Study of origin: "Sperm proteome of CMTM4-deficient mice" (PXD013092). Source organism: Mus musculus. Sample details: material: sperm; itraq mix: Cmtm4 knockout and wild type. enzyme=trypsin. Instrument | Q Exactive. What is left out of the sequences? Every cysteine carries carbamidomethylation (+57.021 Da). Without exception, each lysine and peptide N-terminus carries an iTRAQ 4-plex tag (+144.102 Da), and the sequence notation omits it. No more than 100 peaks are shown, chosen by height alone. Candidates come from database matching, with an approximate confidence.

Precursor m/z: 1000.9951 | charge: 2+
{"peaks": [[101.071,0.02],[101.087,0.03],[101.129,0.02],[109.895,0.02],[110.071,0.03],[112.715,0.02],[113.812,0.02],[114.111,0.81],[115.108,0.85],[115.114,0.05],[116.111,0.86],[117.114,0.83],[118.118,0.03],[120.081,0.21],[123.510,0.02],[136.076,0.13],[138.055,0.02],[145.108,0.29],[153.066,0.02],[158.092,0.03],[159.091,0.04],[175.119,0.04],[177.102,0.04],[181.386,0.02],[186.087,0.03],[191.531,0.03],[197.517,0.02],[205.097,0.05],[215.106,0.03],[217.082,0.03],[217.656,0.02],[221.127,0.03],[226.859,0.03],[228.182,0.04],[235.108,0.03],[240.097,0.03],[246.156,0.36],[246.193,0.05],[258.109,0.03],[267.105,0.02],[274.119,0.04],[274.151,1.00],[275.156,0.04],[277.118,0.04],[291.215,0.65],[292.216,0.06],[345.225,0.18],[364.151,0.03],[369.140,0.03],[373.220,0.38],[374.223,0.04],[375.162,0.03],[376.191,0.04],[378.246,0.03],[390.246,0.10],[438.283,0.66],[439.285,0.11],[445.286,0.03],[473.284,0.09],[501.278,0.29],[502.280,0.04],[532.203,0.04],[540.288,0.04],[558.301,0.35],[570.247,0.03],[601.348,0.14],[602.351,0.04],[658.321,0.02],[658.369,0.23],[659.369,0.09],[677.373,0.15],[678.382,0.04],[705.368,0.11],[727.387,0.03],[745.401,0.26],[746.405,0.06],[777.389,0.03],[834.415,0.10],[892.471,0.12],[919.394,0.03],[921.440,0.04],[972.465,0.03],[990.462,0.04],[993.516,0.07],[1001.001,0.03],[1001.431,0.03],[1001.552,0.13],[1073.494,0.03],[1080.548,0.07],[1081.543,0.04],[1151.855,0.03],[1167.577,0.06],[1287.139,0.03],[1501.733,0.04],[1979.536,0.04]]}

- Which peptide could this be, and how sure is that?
  EVQGFESSTFSGYFK
Confidence: almost certain

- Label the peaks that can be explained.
  b1 at 274.15; reporter ion at 116.11; reporter ion at 115.11; reporter ion at 117.11; reporter ion at 114.11; y2 at 438.28; y1 at 291.22; b2 at 373.22; a1 at 246.16; b4 at 558.30; whole tag at 145.11; b3 at 501.28; y5 at 745.40; y4 at 658.37; F immonium at 120.08; a2 at 345.23; a5 at 677.37; y3 at 601.35; Y immonium at 136.08; y6 at 892.47; b5 at 705.37; y2 13C at 439.29; b6 at 834.42; y4 13C at 659.37; a3 at 473.28; y7 at 993.52; y8 at 1080.55; y5 13C at 746.41; y1 13C at 292.22; y9 at 1167.58; int. GF at 205.10; reporter ion at 115.11; b1 13C at 275.16; int. FE at 277.12; y3 13C at 602.35; y8 13C at 1081.54; b3 13C at 502.28; b2 13C at 374.22; b4-H2O at 540.29; int. GF-CO at 177.10; b7 at 921.44; b8-H2O at 990.46; a5 13C at 678.38; int. FES at 364.15; y5-H2O at 727.39; int. ES at 217.08; int. FS at 235.11; parent++ at 1001.00; reporter ion 13C at 118.12; int. QG at 186.09; int. QG-CO at 158.09; Q immonium at 101.07

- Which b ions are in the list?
  b1, b2, b3, b4, b5, b6 and b7.

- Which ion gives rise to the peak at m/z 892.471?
  m/z: 892.471 | Ion: y6 | Description: the last 6 residues (FSGYFK), charge 1+

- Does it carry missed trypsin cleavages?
  Missed cleavages: none.

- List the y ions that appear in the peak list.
  y1, y2, y3, y4, y5, y6, y7, y8 and y9.